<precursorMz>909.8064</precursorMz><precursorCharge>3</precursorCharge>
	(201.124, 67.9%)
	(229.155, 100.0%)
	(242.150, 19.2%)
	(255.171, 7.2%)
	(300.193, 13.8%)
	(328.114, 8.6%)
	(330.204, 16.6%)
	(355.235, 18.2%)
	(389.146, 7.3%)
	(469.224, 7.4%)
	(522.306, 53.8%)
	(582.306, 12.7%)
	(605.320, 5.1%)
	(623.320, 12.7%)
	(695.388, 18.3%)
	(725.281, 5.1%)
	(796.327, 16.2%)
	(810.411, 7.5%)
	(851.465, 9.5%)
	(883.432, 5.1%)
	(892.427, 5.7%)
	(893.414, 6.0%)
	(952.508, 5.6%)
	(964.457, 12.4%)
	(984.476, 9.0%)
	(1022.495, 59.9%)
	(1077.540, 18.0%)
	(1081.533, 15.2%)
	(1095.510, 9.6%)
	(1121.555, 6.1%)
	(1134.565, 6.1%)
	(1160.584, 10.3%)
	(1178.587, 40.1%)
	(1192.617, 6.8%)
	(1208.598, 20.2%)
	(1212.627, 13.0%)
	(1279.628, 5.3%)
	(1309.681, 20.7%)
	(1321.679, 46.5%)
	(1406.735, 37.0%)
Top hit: SLVPDDPYHALLPPPYTPSSHLTPL
Posterior probability: 90%
Modifications: none
Chemical formula: C128H191N29O37
Error: +0.7 ppm
Bonds covered: 11 of 24
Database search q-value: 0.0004
Neutral mass: 2726.397 Da
Specificity: one end was not made by the enzyme
Fragment annotation:
	(201.124, 67.9%) b2
	(229.155, 100.0%) y2
	(242.150, 19.2%) ?
	(255.171, 7.2%) ?
	(300.193, 13.8%) b3
	(328.114, 8.6%) int. PDD
	(330.204, 16.6%) y3
	(355.235, 18.2%) ?
	(389.146, 7.3%) ?
	(469.224, 7.4%) int. PYHA
	(522.306, 53.8%) ?
	(582.306, 12.7%) int. PYHAL
	(605.320, 5.1%) ?
	(623.320, 12.7%) int. PSSHLT
	(695.388, 18.3%) int. PYHALL
	(725.281, 5.1%) ?
	(796.327, 16.2%) ?
	(810.411, 7.5%) ?
	(851.465, 9.5%) y8
	(883.432, 5.1%) ?
	(892.427, 5.7%) ?
	(893.414, 6.0%) ?
	(952.508, 5.6%) y9
	(964.457, 12.4%) ?
	(984.476, 9.0%) ?
	(1022.495, 59.9%) ?
	(1077.540, 18.0%) ?
	(1081.533, 15.2%) ?
	(1095.510, 9.6%) b10
	(1121.555, 6.1%) ?
	(1134.565, 6.1%) ?
	(1160.584, 10.3%) ?
	(1178.587, 40.1%) ?
	(1192.617, 6.8%) ?
	(1208.598, 20.2%) b11
	(1212.627, 13.0%) y11
	(1279.628, 5.3%) ?
	(1309.681, 20.7%) y12
	(1321.679, 46.5%) b12
	(1406.735, 37.0%) y13

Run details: Material from Sordaria macrospora was analysed. Experimental condition: material: mycelium, biotin affinity-enriched proteins; medium: Biomalt maize medium. The proteins underwent trypsin digestion. The instrument used was Q Exactive HF. Charge deconvolution was applied to those fragments whose charge was readable.